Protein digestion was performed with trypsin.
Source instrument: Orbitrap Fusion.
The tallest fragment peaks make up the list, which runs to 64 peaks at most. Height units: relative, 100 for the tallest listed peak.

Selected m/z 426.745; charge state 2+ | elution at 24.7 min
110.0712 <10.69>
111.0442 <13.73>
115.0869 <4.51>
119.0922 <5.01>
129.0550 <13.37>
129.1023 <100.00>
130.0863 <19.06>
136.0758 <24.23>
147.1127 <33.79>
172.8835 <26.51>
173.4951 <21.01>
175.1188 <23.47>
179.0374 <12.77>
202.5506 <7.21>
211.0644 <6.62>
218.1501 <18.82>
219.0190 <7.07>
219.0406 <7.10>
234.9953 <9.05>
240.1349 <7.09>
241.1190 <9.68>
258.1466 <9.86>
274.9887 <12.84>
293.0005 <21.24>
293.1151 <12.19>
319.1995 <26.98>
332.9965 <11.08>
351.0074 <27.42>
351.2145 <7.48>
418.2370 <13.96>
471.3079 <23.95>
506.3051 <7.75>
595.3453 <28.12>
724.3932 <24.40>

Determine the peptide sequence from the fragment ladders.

The neutral mass is 851.475 Da for the 2+ precursor at m/z 426.745.

From the C-terminus, the y series, with water plus one proton (19.018) as its origin:
y1 147.1127: +128.0949 = K
y2 218.1501: +71.0374 = A
y3 319.1995: +101.0494 = T
y5 595.3453: +276.1458 = a gap that could be L/I + Y
y6 724.3932: +129.0479 = E
Subtracting the last y ion from MH+: 128.09 = K

What the steps support is KE[276.1458]TAK; they leave the rest open.

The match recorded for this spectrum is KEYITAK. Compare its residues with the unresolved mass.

The gap of 276.1458 is YI, calculated 276.147.
Total: 851.475 Da calculated, 851.475 Da from the precursor.

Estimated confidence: 0.99
Annotation:
* 129.1023 = y1-18
* 130.0863 = y1-17
* 136.0758 = imm. Y
* 147.1127 = y1
* 218.1501 = y2
* 240.1349 = b2-18
* 241.1190 = b2-17
* 258.1466 = b2
* 319.1995 = y3
* 418.2370 = precursor-17^2+
* 595.3453 = y5
* 724.3932 = y6